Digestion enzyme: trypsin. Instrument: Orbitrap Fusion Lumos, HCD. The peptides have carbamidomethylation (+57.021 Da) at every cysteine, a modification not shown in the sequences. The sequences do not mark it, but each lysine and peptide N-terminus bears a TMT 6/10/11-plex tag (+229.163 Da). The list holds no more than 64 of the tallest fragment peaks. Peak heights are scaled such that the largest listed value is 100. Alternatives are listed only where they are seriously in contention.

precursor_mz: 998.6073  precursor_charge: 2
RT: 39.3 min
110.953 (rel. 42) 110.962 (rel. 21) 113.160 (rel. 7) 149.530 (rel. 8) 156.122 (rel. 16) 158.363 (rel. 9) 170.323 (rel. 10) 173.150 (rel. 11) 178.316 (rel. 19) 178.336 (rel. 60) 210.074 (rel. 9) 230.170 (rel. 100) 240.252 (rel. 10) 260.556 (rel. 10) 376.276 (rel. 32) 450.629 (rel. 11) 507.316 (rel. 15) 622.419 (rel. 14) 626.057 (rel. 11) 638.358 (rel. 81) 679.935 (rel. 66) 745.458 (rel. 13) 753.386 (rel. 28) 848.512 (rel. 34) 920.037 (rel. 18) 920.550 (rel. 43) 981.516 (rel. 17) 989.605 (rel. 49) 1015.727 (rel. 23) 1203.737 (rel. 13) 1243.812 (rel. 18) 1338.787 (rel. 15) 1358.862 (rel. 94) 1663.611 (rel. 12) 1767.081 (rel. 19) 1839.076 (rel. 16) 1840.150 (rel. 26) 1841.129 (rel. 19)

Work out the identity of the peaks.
[(376.276, "y1 +K"), (507.316, "y2 +M"), (638.358, "y3 +M"), (753.386, "y4 +D"), (848.512, "y8 2+"), (1015.727, "b3 +AKK"), (1243.812, "b5 +VE"), (622.419, "b5 2+"), (1358.862, "b6 +D"), (679.935, "b6 2+"), (745.458, "b7 2+ +M"), (989.605, "parent-H2O 2+"), (230.170, "cleaved tag")]

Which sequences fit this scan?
{"AKKVEDMMK": 0.99}

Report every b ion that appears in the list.
b3, b5, b6 and b7.

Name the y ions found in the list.
y1, y2, y3, y4 and y8.

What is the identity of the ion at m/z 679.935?
Ion b6 2+ is the peak at m/z 679.935: the first 6 residues (AKKVED), charge 2+.

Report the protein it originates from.
Elongation factor 2 (EEF2, P13639), residues 250 to 258.